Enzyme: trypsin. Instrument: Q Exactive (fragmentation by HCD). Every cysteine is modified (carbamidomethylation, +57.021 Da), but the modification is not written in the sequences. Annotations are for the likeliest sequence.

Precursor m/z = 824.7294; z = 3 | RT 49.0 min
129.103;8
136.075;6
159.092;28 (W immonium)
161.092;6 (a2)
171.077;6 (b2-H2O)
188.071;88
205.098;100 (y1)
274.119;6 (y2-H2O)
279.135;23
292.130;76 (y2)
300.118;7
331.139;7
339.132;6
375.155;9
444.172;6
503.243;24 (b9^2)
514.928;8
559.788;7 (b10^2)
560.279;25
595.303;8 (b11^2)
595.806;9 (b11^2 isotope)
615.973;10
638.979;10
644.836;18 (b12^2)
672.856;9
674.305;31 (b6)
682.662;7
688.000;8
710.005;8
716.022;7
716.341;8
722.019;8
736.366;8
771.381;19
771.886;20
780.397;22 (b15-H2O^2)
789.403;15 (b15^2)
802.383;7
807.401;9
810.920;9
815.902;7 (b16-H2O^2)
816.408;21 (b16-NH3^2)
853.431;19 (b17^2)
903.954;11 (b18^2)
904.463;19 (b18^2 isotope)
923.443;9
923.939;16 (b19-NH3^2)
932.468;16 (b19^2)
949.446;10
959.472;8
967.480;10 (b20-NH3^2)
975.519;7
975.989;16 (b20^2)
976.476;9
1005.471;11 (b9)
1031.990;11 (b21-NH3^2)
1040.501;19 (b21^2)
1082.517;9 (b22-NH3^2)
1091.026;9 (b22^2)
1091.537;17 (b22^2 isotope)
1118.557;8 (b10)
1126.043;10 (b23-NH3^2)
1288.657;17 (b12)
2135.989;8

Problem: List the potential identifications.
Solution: STNKENPPHIAVSTTAGTGSETSW [near certain]

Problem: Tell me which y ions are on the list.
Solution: y1 and y2.